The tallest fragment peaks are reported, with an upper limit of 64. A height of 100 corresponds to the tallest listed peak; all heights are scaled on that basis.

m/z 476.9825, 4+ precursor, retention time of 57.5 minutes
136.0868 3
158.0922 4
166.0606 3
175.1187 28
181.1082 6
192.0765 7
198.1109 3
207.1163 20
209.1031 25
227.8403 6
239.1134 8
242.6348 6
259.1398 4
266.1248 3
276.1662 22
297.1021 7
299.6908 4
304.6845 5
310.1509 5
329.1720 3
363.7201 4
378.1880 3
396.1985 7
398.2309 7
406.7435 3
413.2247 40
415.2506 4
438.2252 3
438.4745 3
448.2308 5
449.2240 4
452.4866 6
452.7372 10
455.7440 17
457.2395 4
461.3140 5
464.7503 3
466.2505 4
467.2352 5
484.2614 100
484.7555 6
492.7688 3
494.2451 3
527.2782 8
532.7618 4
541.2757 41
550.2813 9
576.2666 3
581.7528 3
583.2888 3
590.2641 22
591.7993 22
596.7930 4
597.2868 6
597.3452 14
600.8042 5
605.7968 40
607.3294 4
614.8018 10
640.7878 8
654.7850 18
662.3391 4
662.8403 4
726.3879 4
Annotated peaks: 175.1187 -> y1 +R; 276.1662 -> y2 +T; 413.2247 -> y3 +H; 207.1163 -> y3 2+; 484.2614 -> y4 +A; 242.6348 -> y4 2+; 597.3452 -> y5 +I; 726.3879 -> y6 +E; 461.3140 -> b1 +(tmtpro)-R; 299.6908 -> b2 2+ +H; 363.7201 -> b3 2+ +Q; 590.2641 -> b7 2+; 654.7850 -> b8 2+ +E; 158.0922 -> y1-NH3; 259.1398 -> y2-NH3; 396.1985 -> y3-NH3; 198.1109 -> y3-H2O 2+; 466.2505 -> y4-H2O; 467.2352 -> y4-NH3; 398.2309 -> b4-H3PO4 2+; 455.7440 -> b5-H3PO4 2+; 541.2757 -> b7-H3PO4 2+; 581.7528 -> b7-NH3 2+; 605.7968 -> b8-H3PO4 2+; 662.3391 -> b9-H3PO4 2+; 452.4866 -> precursor-H3PO4 4+; 181.1082 -> AH-CO internal; 209.1031 -> AH internal; 239.1134 -> HT internal; 266.1248 -> HQ internal; 310.1509 -> AHT internal; 452.7372 -> precursor-H3PO4 4+ isotope; 662.8403 -> b9-H3PO4 2+ isotope
Suggested sequence: (tmtpro)-RHQS(ph)DGNEIAHTR, 99%
Chemical formula: C68[13C]7H123N26[15N]2O28P
Precursor mass error: +1.8 ppm
Cleavages seen: 9 of 12
Species: Homo sapiens
Residues the ladder does not order: S4-N7

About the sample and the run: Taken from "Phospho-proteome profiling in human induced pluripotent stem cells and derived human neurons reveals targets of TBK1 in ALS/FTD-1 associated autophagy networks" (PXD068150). Species: Homo sapiens. Experimental condition: method: TMTpro 18-plex, Orbitrap HCD MS2. Proteins were cut into peptides with trypsin. Precursors were fragmented using HCD.